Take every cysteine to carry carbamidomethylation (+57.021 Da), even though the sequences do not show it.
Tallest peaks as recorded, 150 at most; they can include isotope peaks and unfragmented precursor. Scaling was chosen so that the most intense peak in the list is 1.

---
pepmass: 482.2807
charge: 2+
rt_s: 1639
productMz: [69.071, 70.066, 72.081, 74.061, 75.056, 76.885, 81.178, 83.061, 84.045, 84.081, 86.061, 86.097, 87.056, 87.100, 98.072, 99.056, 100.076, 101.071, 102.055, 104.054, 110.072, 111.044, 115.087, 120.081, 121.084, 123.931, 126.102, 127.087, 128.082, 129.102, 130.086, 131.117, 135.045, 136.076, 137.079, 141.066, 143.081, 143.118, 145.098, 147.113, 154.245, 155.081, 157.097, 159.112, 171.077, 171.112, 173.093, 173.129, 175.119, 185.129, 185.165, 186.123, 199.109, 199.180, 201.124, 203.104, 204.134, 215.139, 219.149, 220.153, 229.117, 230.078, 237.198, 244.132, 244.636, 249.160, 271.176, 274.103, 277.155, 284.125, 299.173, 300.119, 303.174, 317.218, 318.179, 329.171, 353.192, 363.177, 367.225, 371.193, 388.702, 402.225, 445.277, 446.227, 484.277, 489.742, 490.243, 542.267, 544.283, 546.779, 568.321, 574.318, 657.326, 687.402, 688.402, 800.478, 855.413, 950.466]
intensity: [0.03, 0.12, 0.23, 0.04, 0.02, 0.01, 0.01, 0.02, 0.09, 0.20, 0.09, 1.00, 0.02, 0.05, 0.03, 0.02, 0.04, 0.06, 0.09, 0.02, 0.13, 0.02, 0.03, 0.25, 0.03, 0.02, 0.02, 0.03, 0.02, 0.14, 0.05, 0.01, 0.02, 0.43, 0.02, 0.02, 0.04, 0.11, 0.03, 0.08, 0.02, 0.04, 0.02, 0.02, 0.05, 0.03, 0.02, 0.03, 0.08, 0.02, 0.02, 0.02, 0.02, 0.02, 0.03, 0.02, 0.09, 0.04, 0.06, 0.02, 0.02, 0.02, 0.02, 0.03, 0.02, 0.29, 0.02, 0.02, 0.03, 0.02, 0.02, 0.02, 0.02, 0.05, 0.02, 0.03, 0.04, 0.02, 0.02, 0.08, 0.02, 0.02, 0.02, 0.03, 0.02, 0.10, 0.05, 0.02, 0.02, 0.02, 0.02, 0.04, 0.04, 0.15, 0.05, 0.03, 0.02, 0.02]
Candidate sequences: {"YIIEQLGK": "99%"}
Elemental formula: C45H74N10O13; Precursor error: +3.3 ppm; Bonds covered: 7 of 7; Protein match: GTPase Era (era, B0MGH8); Location: 106-113; Protein's organism: Anaerostipes caccae; Neutral mass: 962.547 Da; Stretches of unproven order: none
Ions assigned:
147.113 → y1
204.134 → y2
317.218 → y3
445.277 → y4
574.318 → y5
687.402 → y6
800.478 → y7
277.155 → b2
129.102 → y1-H2O
130.086 → y1-NH3
186.123 → y2-H2O
249.160 → a2
143.118 → LG-CO internal
171.112 → LG internal
299.173 → QLG internal
371.193 → IEQ internal
484.277 → IIEQ internal
84.045 → imm. E-H2O
84.081 → imm. K-NH3
86.097 → imm. L/I
101.071 → imm. Q
102.055 → imm. E
136.076 → imm. Y
87.100 → imm. L/I iso1
137.079 → imm. Y iso1
688.402 → y6 iso1

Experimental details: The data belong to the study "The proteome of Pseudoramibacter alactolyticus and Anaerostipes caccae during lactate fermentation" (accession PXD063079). The study covers Anaerostipes caccae and Pseudoramibacter alactolyticus. The sample: material: cells; time: mid-exponential phase. The protein sample was treated with trypsin for digestion. Mass spectrometer Q Exactive, fragmentation HCD.